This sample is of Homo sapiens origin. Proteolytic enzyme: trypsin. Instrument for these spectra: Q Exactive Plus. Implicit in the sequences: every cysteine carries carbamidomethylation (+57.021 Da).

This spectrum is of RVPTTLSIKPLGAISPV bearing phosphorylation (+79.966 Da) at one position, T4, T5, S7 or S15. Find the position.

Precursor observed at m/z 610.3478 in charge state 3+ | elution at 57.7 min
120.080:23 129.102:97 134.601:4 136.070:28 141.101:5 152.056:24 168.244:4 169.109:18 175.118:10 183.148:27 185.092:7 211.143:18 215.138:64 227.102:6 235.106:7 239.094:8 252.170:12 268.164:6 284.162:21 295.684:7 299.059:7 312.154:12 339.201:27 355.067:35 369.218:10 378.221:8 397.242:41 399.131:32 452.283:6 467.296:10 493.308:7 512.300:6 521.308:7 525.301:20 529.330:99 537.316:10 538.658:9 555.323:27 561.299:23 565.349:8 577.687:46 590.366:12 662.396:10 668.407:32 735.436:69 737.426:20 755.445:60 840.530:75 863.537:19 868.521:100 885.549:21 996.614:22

S15 carries the modification: RVPTTLSIKPLGAIS(+79.97)PV. The fragment evidence, b7++ at 378.221, b8+ at 868.521 and b9+ at 996.614, agrees with S15 but not with S7. When tested against b5+ at 555.323, b6+ at 668.407 and b8+ at 868.521, the placement at S15 holds and the placement at T5 does not. Compatible with b5+ at 555.323, b6+ at 668.407 and b8+ at 868.521: S15. Not compatible: T4.

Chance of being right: 99%
Peak labels:
215.138  y2+
555.323  b5+
668.407  b6+
755.445  b7+
378.221  b7++
868.521  b8+
996.614  b9+
284.162  y3-H3PO4+
397.242  y4-H3PO4+
525.301  y6-H3PO4+
735.436  y8-H3PO4+
863.537  y9-H3PO4+
120.080  b2-NH3++
537.316  b5-H2O+
737.426  b7-H2O+
369.218  b7-H2O++
840.530  a8+
577.687  p-H3PO4+++
183.148  internal PL-CO
211.143  internal PL
268.164  internal PLG
339.201  internal PLGA
452.283  internal PLGAI